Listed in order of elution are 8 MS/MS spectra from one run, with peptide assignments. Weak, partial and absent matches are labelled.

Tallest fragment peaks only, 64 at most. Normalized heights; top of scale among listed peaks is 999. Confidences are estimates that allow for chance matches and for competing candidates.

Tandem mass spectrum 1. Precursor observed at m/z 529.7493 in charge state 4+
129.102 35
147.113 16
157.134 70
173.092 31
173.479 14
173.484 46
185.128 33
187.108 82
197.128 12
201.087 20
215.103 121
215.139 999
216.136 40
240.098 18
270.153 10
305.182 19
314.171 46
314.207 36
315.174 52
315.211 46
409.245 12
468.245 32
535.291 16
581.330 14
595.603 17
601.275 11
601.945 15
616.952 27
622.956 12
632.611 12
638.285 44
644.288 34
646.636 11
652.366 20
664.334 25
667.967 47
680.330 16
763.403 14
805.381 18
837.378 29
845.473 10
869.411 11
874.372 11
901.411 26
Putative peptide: LAEQAERYDEM[Oxidation]VEEMKK selected as M+1 (almost certain)
Monoisotopic mass: 2113.9660 Da
Peak labels:
m/z 147.113: y_1+
m/z 535.291: y_4+
m/z 664.334: y_5+
m/z 763.403: y_6+
m/z 837.378: y_13++
m/z 901.411: y_14++
m/z 601.275: y_14+++
m/z 644.288: y_15+++
m/z 667.967: y_16+++
m/z 185.128: b_2+
m/z 314.171: b_3+
m/z 129.102: y_1-H2O+
m/z 805.381: y_13-CH4SO++
m/z 869.411: y_14-CH4SO++
m/z 157.134: a_2+

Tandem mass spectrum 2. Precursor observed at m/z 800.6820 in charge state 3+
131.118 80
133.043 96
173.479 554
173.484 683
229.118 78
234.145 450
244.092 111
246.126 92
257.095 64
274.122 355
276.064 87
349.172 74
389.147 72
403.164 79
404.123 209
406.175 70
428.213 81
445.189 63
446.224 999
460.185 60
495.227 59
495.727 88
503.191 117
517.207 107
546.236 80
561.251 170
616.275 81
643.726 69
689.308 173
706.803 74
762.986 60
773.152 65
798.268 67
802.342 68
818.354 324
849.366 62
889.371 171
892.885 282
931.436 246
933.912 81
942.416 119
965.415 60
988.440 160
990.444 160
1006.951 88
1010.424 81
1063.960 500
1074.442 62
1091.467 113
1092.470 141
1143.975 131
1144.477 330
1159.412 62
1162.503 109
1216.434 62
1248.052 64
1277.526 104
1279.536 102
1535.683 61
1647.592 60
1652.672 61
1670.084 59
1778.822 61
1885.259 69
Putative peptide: IC[Carbamidomethyl]DQVSDAVLDAC[Carbamidomethyl]LEQDPDSK and a sodium ion in place of a proton (+21.982 Da), position not fixed by the fragments (highly likely)
Peak labels:
m/z 234.145: y_2+
m/z 349.172: y_3+
m/z 446.224: y_4+
m/z 561.251: y_5+
m/z 689.308: y_6+
m/z 818.354: y_7+
m/z 931.436: y_8+
m/z 1091.467: y_9+
m/z 546.236: y_9++
m/z 1162.503: y_10+
m/z 706.803: y_12++
m/z 849.366: y_15++
m/z 892.885: y_16++
m/z 942.416: y_17++
m/z 1063.960: y_19++
m/z 1143.975: y_20++
m/z 762.986: y_20+++
m/z 274.122: b_2+
m/z 389.147: b_3+
m/z 517.207: b_4+
m/z 616.275: b_5+
m/z 889.371: b_8+
m/z 988.440: b_9+
m/z 428.213: y_4-H2O+
m/z 1074.442: y_9-NH3+
m/z 933.912: y_17-NH3++
m/z 246.126: a_2+
m/z 244.092: int(DQ)
m/z 276.064: int(C[Carbamidomethyl]D)
m/z 403.164: int(C[Carbamidomethyl]LE)
m/z 404.123: int(C[Carbamidomethyl]DQ)
m/z 503.191: int(C[Carbamidomethyl]DQV)
m/z 133.043: imm. C(cam)
m/z 1092.470: y_9+ iso1
m/z 1144.477: y_20++ iso1

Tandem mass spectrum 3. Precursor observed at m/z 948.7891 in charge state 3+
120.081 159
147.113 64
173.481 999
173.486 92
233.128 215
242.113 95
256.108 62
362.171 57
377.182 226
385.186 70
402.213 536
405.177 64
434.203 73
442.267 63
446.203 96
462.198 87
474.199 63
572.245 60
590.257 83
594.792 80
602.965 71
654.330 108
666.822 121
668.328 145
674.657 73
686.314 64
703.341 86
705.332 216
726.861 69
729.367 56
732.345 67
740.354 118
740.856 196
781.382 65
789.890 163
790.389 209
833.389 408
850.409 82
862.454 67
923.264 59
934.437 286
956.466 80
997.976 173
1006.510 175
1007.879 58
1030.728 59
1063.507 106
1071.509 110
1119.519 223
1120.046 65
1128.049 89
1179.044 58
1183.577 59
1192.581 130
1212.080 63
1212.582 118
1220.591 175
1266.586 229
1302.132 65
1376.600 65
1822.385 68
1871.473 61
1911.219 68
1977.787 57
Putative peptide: SGPYGQIFRPDNFVFGQTGAGNNW[Oxidation]AK (more likely than not)
Peak labels:
m/z 147.113: y_1+
m/z 705.332: y_6+
m/z 833.389: y_8+
m/z 934.437: y_9+
m/z 1119.519: y_11+
m/z 1266.586: y_12+
m/z 997.976: y_18++
m/z 1071.509: y_19++
m/z 1128.049: y_20++
m/z 1220.591: y_22++
m/z 1302.132: y_23++
m/z 242.113: b_3+
m/z 405.177: b_4+
m/z 462.198: b_5+
m/z 590.257: b_6+
m/z 703.341: b_7+
m/z 850.409: b_8+
m/z 1006.510: b_9+
m/z 666.822: b_12++
m/z 740.354: b_13++
m/z 789.890: b_14++
m/z 402.213: y_3-H2O+
m/z 1183.577: y_21-NH3++
m/z 1212.080: y_22-NH3++
m/z 572.245: b_6-H2O+
m/z 686.314: b_7-NH3+
m/z 781.382: b_14-NH3++
m/z 377.182: a_4+
m/z 434.203: a_5+
m/z 446.203: int(PYGQ)
m/z 474.199: int(PDNF)
m/z 120.081: imm. F
m/z 740.856: b_13++ iso1
m/z 790.389: b_14++ iso1
m/z 1212.582: y_22-NH3++ iso1

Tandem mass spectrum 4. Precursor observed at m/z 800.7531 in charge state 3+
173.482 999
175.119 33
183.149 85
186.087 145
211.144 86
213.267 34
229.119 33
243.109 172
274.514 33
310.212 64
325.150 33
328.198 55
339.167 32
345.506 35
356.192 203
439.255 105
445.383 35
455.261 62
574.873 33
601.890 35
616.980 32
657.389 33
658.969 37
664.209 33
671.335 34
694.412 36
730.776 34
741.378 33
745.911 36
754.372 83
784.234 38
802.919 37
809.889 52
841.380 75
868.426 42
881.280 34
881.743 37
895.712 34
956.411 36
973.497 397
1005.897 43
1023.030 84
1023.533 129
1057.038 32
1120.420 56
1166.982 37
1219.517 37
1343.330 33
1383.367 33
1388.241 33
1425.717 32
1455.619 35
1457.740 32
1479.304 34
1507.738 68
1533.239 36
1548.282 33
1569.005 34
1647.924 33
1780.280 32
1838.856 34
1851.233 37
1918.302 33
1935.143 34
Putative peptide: NAGLVPIVEPEVLLDGEHDIDR (highly likely)
Monoisotopic mass: 2399.2333 Da
Peak labels:
m/z 175.119: y_1+
m/z 841.380: y_7+
m/z 956.411: y_8+
m/z 1507.738: y_13+
m/z 754.372: y_13++
m/z 868.426: y_15++
m/z 973.497: y_17++
m/z 1023.030: y_18++
m/z 186.087: b_2+
m/z 243.109: b_3+
m/z 356.192: b_4+
m/z 455.261: b_5+
m/z 809.889: y_14-H2O++
m/z 339.167: b_4-NH3+
m/z 328.198: a_4+
m/z 310.212: int(LVP)
m/z 439.255: int(PIVE)
m/z 1023.533: y_18++ iso1

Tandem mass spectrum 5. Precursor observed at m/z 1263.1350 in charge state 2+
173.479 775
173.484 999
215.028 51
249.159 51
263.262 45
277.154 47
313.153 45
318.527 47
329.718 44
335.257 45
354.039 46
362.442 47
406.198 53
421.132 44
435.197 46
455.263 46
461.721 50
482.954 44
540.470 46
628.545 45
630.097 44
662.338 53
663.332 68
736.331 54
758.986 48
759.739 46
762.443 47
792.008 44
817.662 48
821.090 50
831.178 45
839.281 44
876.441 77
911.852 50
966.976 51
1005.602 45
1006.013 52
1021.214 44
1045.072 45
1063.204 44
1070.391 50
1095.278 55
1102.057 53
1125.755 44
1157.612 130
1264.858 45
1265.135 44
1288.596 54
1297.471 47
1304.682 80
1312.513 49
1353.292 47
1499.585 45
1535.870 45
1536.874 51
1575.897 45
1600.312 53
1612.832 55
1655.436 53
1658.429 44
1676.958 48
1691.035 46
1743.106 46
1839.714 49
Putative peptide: LYEMQAN[Deamidated]GSLLFPAINVNDSVTK (highly likely)
Monoisotopic mass: 2524.2519 Da
Peak labels:
m/z 663.332: y_6+
m/z 876.441: y_8+
m/z 1157.612: y_11+
m/z 1304.682: y_12+
m/z 277.154: b_2+
m/z 406.198: b_3+
m/z 736.331: b_6+
m/z 249.159: a_2+

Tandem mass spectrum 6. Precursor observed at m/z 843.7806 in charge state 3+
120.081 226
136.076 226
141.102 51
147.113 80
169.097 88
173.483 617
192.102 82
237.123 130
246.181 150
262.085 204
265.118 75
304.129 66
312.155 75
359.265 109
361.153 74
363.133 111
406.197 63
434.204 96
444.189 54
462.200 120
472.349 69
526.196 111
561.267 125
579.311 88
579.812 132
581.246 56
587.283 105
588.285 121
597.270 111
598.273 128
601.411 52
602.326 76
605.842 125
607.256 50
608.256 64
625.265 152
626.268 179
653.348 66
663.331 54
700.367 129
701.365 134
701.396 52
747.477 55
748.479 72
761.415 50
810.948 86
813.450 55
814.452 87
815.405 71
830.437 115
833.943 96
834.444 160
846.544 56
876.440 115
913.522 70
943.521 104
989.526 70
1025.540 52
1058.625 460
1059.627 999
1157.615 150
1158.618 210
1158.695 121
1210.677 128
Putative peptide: AWNSDKLPIYEPGLLEVVQEAR selected as M+2 (highly likely)
Monoisotopic mass: 2526.3118 Da
Peak labels:
m/z 602.326: y_5+
m/z 701.396: y_6+
m/z 830.437: y_7+
m/z 943.521: y_8+
m/z 1210.677: y_11+
m/z 605.842: y_11++
m/z 815.405: b_7+
m/z 1025.540: b_9+
m/z 136.076: imm. Y

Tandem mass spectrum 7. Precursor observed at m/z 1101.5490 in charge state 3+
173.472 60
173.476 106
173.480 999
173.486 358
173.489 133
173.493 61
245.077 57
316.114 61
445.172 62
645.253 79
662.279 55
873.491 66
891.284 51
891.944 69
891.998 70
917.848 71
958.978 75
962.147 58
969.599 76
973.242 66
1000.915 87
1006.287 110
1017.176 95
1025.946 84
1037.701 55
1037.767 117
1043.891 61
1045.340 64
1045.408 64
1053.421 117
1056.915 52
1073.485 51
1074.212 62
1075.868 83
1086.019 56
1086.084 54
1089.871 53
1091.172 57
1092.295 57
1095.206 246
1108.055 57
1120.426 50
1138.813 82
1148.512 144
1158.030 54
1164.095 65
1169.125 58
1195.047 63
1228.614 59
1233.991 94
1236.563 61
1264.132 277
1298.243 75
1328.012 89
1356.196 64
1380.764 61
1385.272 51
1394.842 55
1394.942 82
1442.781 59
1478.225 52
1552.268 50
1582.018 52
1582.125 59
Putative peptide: QAFDEAIAELDSLGEESYKDSTLIM[Oxidation]QLLR selected as M+1 (about even)
Peak labels:
m/z 1164.095: y_20++
m/z 1228.614: y_21++
m/z 1264.132: y_22++
m/z 1356.196: y_24++
m/z 1478.225: y_26++
m/z 662.279: b_6+
m/z 445.172: b_4-NH3+
m/z 645.253: b_6-NH3+
m/z 1095.206: p-H2O+++

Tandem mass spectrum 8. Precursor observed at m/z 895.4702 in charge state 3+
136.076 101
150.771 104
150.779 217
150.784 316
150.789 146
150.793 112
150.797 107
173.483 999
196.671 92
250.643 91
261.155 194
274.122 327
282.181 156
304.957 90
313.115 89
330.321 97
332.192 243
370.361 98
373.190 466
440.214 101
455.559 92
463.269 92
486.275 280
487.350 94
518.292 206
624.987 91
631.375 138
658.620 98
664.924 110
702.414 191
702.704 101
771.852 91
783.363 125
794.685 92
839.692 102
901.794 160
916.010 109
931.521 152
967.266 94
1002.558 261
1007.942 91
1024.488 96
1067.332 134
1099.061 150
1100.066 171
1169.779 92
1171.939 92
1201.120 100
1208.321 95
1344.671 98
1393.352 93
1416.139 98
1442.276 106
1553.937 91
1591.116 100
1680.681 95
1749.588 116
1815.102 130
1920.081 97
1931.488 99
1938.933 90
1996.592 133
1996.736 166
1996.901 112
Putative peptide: IC[Carbamidomethyl]VLPGDGIGPEIMEVATQALSVAGGK selected as M+2 (highly likely)
Monoisotopic mass: 2681.3768 Da
Peak labels:
m/z 261.155: y_3+
m/z 332.192: y_4+
m/z 518.292: y_6+
m/z 631.375: y_7+
m/z 702.414: y_8+
m/z 931.521: y_10+
m/z 1002.558: y_11+
m/z 1099.061: y_23++
m/z 274.122: b_2+
m/z 373.190: b_3+
m/z 486.275: b_4+
m/z 250.643: y_6-H2O++
m/z 1344.671: y_14-NH3+
m/z 440.214: int(PGDGI)

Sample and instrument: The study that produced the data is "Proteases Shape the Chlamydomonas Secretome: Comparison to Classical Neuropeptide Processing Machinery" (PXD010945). Sample species: Chlamydomonas reinhardtii. Sample conditions: material: soluble secretome of mating gametes; extract: SDS-PAGE gel slice, tryptic digest. The protease here was trypsin. How were the spectra acquired? On Orbitrap Fusion, using HCD.